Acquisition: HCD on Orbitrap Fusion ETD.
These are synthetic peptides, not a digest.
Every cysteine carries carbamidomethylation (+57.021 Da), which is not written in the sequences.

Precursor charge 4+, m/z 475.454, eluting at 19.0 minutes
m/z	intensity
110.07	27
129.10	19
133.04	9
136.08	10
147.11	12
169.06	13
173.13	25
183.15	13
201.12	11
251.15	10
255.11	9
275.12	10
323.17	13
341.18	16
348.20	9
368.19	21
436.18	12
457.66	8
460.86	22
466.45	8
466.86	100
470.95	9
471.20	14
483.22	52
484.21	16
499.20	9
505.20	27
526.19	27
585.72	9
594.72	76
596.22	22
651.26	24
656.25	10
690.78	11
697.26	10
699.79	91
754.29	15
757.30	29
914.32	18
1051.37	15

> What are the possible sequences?
1. QGSLDPLHHCGTCCEK, 99%

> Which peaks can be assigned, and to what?
| m/z | ion |
|---|---|
| 110.07 | immonium H |
| 129.10 | y1-18 |
| 133.04 | immonium C(cam) |
| 147.11 | y1 |
| 169.06 | b2-17 |
| 173.13 | int SL-28 |
| 201.12 | int SL |
| 251.15 | int LH |
| 255.11 | b3-18 |
| 275.12 | int HH |
| 348.20 | int PLH |
| 368.19 | b4-18 |
| 436.18 | y3 |
| 457.66 | y7^2 |
| 466.86 | y11^3 |
| 470.95 | prec-18^4 |
| 471.20 | prec-17^4 |
| 483.22 | b5-18 |
| 484.21 | b5-18 13C |
| 505.20 | y12^3 |
| 526.19 | y8^2 |
| 585.72 | y9-18^2 |
| 594.72 | y9^2 |
| 596.22 | y4 |
| 651.26 | y10^2 |
| 690.78 | y11-18^2 |
| 697.26 | y5 |
| 699.79 | y11^2 |
| 754.29 | y6 |
| 757.30 | y12^2 |
| 914.32 | y7 |
| 1051.37 | y8 |

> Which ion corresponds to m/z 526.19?
The peak at m/z 526.19 is assigned to y8^2, which represents the last 8 residues (HCGTCCEK), charge 2+.